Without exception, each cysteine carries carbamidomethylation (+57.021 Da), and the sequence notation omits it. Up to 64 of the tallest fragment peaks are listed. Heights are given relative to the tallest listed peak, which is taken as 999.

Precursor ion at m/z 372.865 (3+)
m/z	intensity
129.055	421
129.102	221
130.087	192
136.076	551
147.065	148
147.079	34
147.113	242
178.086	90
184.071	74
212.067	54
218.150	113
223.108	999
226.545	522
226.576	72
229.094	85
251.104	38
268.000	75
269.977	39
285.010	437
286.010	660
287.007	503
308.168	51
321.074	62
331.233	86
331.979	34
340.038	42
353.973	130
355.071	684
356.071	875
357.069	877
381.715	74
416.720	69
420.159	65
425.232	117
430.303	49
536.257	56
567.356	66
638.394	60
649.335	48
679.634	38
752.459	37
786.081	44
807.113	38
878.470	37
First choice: SYNNAHVLAK - secure
PTMs: none | Calculated mass: 1115.5724 Da | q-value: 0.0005 | Taxon: Fervidobacterium gondwanense | Residues the ladder does not order: S1-Y2
Fragment annotation: 129.102 = y1-H2O; 130.087 = y1-NH3; 136.076 = imm. Y; 147.113 = y1; 218.150 = y2; 223.108 = a2; 251.104 = b2; 331.233 = y3; 425.232 = y8-NH3++; 430.303 = y4; 567.356 = y5; 638.394 = y6

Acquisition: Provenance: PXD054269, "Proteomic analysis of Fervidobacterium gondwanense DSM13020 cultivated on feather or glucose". The sample was prepared from Fervidobacterium gondwanense DSM 13020. Recorded for this sample: strain: DSM 13020; genome: CP126501. Cleaved with trypsin. Instrument of acquisition: Orbitrap Exploris 480.